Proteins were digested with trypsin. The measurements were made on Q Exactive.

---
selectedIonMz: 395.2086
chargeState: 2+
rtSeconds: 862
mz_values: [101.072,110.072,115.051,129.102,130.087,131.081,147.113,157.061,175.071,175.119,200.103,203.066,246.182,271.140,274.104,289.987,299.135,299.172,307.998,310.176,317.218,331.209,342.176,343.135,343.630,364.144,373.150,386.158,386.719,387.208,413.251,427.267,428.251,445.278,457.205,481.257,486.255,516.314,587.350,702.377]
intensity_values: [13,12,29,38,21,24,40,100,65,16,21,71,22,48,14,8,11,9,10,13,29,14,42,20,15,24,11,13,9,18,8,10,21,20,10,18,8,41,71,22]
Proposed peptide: SDAAQAVK
Posterior probability: 0.99
Chemical formula: C32H56N10O13; Calculated mass: 788.4028 Da; Error: -0.2 ppm; Bond coverage: 7 of 7; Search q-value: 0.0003; Observed mass: 788.403 Da
Annotated peaks: Q immonium 101.072, y1-H2O 129.102, y1-NH3 130.087, y1 147.113, a2 175.071, AQ internal 200.103, b2 203.066, y2 246.182, AAQ internal 271.140, b3 274.104, QAV internal 299.172, y3 317.218, AAQA internal 342.176, y4-H2O 427.267, y4-NH3 428.251, y4 445.278, y5 516.314, y6 587.350, y7 702.377